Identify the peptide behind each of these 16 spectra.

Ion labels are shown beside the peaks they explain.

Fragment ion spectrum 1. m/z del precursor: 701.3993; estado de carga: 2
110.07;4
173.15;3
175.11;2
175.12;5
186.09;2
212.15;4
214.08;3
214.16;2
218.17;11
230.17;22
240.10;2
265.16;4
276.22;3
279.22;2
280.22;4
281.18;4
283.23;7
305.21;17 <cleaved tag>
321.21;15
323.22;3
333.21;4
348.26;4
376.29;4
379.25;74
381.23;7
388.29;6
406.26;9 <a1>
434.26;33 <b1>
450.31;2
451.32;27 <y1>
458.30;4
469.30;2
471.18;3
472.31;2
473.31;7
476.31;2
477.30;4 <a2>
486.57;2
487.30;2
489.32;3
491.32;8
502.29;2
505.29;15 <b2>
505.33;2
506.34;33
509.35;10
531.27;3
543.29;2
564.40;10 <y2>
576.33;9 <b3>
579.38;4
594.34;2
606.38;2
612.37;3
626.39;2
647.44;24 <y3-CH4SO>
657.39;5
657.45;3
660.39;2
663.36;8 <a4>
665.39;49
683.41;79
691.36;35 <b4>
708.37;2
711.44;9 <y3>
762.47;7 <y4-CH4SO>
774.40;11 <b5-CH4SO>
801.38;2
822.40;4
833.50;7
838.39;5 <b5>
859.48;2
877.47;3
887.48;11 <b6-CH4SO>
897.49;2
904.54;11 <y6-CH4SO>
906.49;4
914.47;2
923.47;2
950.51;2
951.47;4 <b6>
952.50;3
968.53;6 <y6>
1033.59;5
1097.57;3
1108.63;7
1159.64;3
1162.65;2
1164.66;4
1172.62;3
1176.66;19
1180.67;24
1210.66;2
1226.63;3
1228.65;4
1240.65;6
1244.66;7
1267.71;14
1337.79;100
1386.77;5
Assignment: [+304.2071]-EAADM[+15.9949]LK[+304.2071] (confidence 99%)
Formula: C48[13C]14H106N10[15N]4O19S
Calculated monoisotopic mass: 1400.7830 Da
Share of listed intensity explained: 27%
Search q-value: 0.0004
From protein: Dynamin-1-like protein (Dnm1l, Q8K1M6)
Neutral mass: 1400.784 Da
Order not shown by the fragments: none

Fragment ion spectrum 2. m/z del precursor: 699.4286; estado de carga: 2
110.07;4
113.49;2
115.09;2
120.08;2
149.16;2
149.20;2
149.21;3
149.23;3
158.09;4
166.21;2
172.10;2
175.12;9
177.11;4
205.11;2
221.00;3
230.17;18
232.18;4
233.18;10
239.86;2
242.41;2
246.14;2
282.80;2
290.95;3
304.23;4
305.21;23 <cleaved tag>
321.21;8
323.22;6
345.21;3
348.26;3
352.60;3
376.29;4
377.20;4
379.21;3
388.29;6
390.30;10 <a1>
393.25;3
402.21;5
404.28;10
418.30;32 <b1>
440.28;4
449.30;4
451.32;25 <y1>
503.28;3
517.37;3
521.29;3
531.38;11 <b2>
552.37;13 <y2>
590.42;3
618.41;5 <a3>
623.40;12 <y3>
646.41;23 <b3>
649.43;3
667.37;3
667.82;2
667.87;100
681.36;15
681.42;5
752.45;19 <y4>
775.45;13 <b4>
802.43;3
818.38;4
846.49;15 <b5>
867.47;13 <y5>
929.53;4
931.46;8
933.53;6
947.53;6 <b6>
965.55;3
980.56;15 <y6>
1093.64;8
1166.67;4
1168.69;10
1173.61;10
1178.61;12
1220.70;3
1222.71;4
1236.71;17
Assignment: [+304.2071]-LLDEATK[+304.2071] (confidence 99%)
Formula: C50[13C]14H110N10[15N]4O19
Calculated monoisotopic mass: 1396.8423 Da
Share of listed intensity explained: 37%
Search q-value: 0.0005
From protein: Ryanodine receptor 1 (Ryr1, E9PZQ0)
Neutral mass: 1396.843 Da
Order not shown by the fragments: none

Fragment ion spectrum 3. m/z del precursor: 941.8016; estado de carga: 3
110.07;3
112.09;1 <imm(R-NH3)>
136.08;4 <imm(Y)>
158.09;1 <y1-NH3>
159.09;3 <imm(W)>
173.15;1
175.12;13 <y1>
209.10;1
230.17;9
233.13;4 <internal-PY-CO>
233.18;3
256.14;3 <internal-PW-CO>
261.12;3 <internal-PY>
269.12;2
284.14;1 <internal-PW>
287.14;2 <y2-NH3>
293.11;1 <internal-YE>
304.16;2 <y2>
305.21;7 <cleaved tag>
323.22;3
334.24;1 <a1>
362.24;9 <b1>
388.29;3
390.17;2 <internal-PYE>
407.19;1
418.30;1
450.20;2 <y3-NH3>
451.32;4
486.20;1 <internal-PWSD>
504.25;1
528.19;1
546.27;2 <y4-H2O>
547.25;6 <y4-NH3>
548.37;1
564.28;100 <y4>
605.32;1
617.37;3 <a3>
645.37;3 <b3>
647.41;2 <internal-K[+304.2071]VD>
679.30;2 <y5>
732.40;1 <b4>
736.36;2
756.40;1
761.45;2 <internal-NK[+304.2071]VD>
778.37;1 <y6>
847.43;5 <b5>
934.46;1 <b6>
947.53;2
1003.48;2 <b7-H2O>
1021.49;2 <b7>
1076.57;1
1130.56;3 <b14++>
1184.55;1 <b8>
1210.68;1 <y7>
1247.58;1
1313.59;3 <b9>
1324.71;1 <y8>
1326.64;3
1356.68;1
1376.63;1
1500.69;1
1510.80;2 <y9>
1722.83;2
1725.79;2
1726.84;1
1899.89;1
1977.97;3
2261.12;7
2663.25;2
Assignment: [+304.2071]-GPWSDSSYEWNK[+304.2071]VDPYER (confidence 99%)
Formula: C116[13C]14H185N27[15N]4O39
Calculated monoisotopic mass: 2822.3797 Da
Share of listed intensity explained: 74%
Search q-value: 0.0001
From protein: Calpain-1 catalytic subunit (Capn1, O35350)
Neutral mass: 2822.383 Da
Order not shown by the fragments: P2-W3, P15-Y16

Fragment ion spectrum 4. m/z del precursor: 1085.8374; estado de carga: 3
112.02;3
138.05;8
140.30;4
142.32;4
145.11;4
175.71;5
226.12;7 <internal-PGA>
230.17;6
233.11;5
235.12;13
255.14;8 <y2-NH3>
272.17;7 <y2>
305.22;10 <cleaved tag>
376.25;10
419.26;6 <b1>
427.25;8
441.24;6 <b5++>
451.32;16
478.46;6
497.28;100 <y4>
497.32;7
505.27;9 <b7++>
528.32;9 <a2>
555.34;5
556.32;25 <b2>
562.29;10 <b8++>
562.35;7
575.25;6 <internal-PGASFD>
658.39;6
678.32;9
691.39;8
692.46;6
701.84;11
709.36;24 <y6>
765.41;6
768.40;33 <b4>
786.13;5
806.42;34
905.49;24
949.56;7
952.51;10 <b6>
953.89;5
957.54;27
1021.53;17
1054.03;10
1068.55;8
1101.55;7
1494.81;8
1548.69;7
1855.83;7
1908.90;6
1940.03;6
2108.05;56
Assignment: [+304.2071]-NHPDLAGNYDPGASFDVNDQDPDPQPR (confidence 90%)
Formula: C133[13C]7H204N38[15N]2O50
Calculated monoisotopic mass: 3254.4826 Da
Share of listed intensity explained: 41%
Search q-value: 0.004
From protein: Furin (Furin, P23188)
Neutral mass: 3254.490 Da
Order not shown by the fragments: P3-D4, Y9-D21, P22-D23, P24-Q25, P26-R27

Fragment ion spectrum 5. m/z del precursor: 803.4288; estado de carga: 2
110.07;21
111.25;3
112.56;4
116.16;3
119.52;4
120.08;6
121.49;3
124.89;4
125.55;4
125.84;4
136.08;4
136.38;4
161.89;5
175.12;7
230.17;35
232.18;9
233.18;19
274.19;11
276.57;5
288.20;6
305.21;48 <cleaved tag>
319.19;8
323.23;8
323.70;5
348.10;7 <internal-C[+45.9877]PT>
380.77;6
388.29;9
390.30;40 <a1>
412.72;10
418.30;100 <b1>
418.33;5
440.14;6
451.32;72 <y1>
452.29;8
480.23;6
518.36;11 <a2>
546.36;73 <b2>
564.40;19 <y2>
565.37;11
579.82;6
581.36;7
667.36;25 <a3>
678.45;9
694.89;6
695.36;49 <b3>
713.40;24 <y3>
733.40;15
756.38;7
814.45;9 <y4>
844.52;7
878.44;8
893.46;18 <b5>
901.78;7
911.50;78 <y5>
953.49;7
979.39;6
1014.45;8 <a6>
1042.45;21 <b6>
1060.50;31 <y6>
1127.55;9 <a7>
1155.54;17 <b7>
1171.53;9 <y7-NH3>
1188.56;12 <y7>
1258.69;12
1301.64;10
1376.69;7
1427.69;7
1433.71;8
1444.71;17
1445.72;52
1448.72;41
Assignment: [+304.2071]-LQC[+45.9877]PTC[+45.9877]IK[+304.2071] (confidence 90%)
From protein: Methionine aminopeptidase 1 (Metap1, Q8BP48)
Neutral mass: 1604.843 Da

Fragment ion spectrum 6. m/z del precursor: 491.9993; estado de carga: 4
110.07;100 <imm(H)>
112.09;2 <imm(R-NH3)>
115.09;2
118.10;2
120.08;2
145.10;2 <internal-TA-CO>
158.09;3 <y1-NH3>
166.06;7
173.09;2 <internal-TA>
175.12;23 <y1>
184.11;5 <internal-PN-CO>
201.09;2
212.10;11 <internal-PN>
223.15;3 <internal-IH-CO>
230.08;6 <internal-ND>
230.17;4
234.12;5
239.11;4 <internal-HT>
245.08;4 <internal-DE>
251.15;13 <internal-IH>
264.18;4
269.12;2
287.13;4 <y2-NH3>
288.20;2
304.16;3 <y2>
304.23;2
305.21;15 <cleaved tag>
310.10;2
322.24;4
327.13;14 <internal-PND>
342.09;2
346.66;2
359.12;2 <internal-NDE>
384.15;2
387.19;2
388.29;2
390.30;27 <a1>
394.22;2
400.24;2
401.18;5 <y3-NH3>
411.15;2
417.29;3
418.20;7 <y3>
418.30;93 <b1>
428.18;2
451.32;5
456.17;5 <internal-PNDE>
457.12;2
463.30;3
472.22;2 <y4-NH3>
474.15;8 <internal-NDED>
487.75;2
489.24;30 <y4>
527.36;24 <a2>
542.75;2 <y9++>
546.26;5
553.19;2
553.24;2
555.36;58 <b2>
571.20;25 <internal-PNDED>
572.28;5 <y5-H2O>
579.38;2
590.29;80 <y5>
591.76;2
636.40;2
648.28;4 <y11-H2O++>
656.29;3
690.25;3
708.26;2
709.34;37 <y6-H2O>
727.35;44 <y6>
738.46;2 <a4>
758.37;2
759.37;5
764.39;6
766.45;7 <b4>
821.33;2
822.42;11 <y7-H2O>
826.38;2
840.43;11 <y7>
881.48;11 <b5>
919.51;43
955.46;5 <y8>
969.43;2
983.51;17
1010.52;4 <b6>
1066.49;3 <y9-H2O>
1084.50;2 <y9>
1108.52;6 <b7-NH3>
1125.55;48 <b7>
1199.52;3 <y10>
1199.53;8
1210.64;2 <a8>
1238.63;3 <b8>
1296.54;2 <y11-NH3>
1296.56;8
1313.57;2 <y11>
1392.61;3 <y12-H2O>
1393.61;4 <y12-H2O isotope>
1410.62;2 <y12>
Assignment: [+304.2071]-LHPNDEDIHTANER (confidence 99%)
Formula: C76[13C]7H130N24[15N]2O29
Calculated monoisotopic mass: 1963.9673 Da
Share of listed intensity explained: 81%
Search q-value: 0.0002
From protein: Argininosuccinate lyase (Asl, Q91YI0)
Neutral mass: 1963.968 Da
Order not shown by the fragments: none

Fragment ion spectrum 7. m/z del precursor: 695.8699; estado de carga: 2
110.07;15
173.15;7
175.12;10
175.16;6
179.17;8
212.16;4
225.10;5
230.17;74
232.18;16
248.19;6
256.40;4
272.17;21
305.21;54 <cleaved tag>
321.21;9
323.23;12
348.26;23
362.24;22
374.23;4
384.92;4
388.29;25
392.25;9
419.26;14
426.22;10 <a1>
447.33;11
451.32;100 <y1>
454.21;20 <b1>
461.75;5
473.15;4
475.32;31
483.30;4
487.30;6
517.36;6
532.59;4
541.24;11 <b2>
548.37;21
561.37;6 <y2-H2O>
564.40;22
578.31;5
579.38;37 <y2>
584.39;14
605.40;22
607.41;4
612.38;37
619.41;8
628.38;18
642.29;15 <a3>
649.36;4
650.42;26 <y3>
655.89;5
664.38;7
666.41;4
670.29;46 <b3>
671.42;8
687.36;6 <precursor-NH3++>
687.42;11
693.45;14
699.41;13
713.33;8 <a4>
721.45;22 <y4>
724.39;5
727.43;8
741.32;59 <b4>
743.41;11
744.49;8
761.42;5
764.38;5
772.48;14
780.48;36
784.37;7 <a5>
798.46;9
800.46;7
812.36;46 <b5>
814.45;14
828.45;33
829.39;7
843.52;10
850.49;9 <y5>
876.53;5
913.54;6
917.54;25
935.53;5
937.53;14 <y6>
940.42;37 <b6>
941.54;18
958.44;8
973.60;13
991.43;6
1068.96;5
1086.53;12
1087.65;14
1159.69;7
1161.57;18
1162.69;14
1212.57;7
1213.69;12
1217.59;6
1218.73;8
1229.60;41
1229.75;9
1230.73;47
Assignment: [+304.2071]-C[+45.9877]SEAAQK[+304.2071] (confidence 90%)
Neutral mass: 1389.725 Da

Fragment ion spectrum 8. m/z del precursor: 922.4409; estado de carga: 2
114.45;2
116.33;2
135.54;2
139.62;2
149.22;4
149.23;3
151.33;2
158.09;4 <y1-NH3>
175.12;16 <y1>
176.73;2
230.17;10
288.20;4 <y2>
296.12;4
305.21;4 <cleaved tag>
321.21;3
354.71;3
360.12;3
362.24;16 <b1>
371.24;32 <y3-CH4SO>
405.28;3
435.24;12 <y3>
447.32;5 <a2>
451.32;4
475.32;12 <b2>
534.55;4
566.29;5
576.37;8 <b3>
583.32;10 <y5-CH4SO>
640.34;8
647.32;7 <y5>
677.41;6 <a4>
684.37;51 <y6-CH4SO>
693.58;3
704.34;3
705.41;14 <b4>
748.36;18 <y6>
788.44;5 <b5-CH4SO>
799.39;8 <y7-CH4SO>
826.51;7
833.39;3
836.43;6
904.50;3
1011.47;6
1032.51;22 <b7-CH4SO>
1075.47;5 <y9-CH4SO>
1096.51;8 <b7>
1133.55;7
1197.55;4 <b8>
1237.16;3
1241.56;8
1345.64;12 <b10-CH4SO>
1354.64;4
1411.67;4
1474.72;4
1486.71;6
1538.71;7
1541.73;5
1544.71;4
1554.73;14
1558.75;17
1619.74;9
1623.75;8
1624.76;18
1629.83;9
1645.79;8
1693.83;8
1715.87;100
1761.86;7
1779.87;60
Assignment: [+304.2071]-GLTEM[+15.9949]EDTPDM[+15.9949]LR (confidence 99%)
Formula: C69[13C]7H127N17[15N]2O29S2
Calculated monoisotopic mass: 1842.8664 Da
Share of listed intensity explained: 41%
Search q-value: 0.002
Neutral mass: 1842.867 Da
Order not shown by the fragments: M5-D7, P9-D10

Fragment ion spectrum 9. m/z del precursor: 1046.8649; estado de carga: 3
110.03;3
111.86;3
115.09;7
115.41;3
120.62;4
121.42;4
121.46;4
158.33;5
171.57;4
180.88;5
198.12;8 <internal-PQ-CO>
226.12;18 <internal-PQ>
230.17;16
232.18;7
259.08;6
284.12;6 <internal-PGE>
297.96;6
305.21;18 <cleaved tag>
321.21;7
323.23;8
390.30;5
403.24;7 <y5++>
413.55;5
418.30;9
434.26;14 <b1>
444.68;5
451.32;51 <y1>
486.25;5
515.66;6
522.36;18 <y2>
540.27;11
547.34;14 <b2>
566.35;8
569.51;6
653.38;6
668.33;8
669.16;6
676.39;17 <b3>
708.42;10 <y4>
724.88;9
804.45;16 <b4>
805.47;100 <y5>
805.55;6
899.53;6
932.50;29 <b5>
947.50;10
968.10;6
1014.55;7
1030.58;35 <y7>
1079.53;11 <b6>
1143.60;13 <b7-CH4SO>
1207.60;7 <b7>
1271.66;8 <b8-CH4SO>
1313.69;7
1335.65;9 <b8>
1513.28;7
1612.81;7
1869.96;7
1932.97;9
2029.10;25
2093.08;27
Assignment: [+304.2071]-ELEQQM[+15.9949]QQILDDTSEPQPGEAK[+304.2071] (confidence 99%)
Formula: C120[13C]14H218N30[15N]4O49S
Calculated monoisotopic mass: 3137.5684 Da
Share of listed intensity explained: 57%
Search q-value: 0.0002
From protein: Carnitine O-palmitoyltransferase 1, liver isoform (Cpt1a, P97742)
Neutral mass: 3137.573 Da
Order not shown by the fragments: I9-E15, P16-Q17, G19-E20

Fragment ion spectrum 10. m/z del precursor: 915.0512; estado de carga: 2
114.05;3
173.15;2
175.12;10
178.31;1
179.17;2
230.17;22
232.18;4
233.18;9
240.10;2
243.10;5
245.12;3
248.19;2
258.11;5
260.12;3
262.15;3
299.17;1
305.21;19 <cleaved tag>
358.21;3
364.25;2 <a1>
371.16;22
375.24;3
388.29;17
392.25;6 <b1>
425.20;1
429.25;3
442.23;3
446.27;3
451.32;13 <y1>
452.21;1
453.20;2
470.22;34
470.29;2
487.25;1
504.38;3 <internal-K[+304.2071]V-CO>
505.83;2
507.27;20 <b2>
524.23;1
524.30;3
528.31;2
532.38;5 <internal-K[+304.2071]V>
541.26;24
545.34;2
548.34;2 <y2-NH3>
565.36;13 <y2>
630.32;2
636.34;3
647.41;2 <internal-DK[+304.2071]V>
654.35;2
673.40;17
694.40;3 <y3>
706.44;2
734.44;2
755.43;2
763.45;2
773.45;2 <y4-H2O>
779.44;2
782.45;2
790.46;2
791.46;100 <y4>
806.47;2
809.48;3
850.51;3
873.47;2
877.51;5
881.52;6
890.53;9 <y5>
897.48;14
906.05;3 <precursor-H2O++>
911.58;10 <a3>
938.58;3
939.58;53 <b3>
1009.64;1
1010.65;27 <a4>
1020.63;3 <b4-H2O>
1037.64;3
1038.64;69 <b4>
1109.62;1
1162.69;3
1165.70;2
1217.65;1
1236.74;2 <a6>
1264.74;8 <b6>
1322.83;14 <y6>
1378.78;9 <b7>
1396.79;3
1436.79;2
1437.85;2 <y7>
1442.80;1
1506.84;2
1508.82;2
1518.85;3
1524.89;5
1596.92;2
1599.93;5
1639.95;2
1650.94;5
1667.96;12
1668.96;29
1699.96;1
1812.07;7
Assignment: [+304.2071]-SDK[+304.2071]VPENK[+304.2071] (confidence 99%)
Formula: C62[13C]21H140N14[15N]6O24
Calculated monoisotopic mass: 1828.0876 Da
Share of listed intensity explained: 51%
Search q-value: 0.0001
Neutral mass: 1828.088 Da
Order not shown by the fragments: none

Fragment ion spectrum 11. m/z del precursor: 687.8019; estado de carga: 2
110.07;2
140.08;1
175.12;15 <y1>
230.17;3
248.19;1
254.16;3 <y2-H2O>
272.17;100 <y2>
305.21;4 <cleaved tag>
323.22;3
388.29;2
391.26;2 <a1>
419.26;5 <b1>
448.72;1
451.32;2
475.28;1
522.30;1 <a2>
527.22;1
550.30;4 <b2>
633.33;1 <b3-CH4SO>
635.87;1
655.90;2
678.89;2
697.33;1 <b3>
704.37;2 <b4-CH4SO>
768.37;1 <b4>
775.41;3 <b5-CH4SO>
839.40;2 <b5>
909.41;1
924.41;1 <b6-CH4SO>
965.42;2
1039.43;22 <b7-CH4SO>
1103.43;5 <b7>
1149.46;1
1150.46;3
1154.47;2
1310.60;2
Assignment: [+304.2071]-NMM[+15.9949]AAC[+45.9877]DPR (confidence 90%)
Neutral mass: 1373.589 Da

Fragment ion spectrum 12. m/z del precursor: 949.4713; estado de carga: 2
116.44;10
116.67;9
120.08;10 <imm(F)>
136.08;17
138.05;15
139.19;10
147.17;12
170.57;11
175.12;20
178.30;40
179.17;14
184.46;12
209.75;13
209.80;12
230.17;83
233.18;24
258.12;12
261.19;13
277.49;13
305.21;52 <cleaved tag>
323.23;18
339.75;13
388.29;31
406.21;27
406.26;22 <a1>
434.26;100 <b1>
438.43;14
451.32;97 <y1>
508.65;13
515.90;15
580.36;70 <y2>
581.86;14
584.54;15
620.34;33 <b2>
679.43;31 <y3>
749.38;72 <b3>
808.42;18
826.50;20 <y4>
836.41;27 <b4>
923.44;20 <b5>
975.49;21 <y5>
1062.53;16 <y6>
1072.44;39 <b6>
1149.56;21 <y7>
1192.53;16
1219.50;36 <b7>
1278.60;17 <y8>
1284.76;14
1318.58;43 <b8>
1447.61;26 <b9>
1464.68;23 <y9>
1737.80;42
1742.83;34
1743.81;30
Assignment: [+304.2071]-EWESSC[+45.9877]FVEK[+304.2071] (confidence 90%)
From protein: Proteasome activator complex subunit 4 (Psme4, Q5SSW2)
Neutral mass: 1896.928 Da

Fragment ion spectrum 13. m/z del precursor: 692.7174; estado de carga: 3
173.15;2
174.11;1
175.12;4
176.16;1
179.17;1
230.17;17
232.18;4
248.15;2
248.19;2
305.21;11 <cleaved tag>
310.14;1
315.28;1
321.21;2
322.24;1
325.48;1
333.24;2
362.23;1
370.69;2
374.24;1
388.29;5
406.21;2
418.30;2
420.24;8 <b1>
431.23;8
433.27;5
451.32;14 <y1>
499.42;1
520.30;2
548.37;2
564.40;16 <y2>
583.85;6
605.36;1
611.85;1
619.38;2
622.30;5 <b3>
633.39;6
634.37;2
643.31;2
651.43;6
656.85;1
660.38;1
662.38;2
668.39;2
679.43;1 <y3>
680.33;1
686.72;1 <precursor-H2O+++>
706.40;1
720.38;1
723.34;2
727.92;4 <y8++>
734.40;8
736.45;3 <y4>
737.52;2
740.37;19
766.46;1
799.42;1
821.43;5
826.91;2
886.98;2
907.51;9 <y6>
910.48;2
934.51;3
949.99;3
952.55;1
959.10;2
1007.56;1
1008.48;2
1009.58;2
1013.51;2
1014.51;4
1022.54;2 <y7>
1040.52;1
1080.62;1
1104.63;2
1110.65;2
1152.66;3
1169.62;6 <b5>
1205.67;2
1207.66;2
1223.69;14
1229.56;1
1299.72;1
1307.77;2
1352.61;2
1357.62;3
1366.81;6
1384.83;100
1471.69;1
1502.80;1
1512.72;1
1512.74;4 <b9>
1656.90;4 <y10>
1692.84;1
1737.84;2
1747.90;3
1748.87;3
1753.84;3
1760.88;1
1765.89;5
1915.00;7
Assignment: [+304.2071]-DSDK[+304.2071]DGNGDLK[+304.2071] (confidence 99%)
Formula: C69[13C]21H149N17[15N]6O31
Calculated monoisotopic mass: 2075.1316 Da
Share of listed intensity explained: 20%
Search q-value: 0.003
From protein: Amino acid transporter heavy chain SLC3A1 (Slc3a1, Q91WV7)
Neutral mass: 2075.130 Da
Order not shown by the fragments: S2-D3, G6-N7

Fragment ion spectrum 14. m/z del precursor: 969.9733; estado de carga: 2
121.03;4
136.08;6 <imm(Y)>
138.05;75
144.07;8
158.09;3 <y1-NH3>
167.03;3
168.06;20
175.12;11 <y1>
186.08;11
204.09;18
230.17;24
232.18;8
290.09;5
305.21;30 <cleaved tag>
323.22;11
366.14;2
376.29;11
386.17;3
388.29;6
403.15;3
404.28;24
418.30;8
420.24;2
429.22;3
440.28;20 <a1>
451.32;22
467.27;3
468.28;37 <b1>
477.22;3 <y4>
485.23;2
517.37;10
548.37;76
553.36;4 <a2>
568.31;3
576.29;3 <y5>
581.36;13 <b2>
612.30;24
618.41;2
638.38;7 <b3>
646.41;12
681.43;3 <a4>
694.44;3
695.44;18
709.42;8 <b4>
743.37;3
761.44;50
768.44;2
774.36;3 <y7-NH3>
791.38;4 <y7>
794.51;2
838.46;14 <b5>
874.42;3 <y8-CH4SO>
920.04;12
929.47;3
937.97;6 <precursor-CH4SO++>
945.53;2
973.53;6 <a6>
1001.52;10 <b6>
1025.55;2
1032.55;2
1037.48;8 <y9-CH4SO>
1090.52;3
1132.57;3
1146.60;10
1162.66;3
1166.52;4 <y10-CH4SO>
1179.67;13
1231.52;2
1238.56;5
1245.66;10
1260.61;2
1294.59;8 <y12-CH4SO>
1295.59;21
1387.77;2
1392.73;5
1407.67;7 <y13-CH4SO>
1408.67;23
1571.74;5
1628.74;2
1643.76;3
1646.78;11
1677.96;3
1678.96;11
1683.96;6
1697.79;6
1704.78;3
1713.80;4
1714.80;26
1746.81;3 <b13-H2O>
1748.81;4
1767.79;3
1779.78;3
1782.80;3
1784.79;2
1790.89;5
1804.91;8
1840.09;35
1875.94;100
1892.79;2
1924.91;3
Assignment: [+304.2071]-YLGAEYM[+15.9949]QSVGNMR (confidence 90%)
Formula: C77[13C]7H132N20[15N]2O26S2
Calculated monoisotopic mass: 1937.9300 Da
Share of listed intensity explained: 21%
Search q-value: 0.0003
From protein: Serotransferrin (Tf, Q921I1)
Neutral mass: 1937.932 Da
Order not shown by the fragments: Q8-S9, G11-M13

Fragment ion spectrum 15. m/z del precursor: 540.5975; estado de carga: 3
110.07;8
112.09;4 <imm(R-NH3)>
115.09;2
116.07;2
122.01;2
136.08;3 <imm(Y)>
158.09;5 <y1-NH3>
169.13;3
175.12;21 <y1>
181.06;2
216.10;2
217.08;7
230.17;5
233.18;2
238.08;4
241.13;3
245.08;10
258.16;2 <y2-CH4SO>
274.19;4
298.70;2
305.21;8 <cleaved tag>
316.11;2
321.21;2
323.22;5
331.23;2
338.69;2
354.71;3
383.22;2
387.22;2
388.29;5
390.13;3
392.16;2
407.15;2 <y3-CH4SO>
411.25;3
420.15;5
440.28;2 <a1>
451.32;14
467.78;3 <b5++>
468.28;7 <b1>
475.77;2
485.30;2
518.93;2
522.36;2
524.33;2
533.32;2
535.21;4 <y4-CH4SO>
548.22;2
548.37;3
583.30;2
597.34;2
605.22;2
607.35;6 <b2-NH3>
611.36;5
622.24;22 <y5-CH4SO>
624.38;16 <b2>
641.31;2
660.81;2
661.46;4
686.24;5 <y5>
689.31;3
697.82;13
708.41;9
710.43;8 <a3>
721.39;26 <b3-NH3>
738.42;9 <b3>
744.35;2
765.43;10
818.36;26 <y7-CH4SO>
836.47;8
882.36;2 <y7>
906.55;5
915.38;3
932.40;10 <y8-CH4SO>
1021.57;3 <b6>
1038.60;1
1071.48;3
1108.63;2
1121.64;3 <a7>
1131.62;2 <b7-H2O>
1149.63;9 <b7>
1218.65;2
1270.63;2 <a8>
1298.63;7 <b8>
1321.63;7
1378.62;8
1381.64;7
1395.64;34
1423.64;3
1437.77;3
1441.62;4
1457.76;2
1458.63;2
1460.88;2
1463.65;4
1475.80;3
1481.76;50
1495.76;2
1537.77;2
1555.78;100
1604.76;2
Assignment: [+304.2071]-YRNPVSQC[+45.9877]M[+15.9949]R (confidence 90%)
From protein: TAR DNA-binding protein 43 (Tardbp, Q921F2)
Neutral mass: 1618.771 Da

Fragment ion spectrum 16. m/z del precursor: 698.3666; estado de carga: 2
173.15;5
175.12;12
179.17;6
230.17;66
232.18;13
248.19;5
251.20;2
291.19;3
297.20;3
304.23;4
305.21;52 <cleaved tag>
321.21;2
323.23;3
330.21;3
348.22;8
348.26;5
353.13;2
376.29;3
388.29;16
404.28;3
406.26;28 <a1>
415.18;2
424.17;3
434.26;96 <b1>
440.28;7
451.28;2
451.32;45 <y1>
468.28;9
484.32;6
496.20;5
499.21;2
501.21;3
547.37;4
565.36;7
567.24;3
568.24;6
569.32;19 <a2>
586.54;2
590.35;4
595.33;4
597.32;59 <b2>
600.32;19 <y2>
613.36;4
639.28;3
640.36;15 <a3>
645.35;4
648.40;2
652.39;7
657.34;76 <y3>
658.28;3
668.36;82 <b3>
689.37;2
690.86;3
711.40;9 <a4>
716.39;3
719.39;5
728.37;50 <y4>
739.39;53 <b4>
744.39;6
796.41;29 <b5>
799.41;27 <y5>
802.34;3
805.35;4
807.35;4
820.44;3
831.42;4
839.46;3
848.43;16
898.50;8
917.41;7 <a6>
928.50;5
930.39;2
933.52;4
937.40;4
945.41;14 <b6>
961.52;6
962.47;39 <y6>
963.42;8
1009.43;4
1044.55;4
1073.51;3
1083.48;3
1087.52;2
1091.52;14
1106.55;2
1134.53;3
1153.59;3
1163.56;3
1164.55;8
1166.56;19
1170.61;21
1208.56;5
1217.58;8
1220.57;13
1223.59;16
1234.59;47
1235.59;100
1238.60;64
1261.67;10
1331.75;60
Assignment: [+304.2071]-EYAAGC[+45.9877]K[+304.2071] (confidence 90%)
Neutral mass: 1394.719 Da

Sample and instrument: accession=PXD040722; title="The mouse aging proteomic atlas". The analysed material came from Mus musculus. Protease used: trypsin. Source instrument: Orbitrap Fusion Lumos.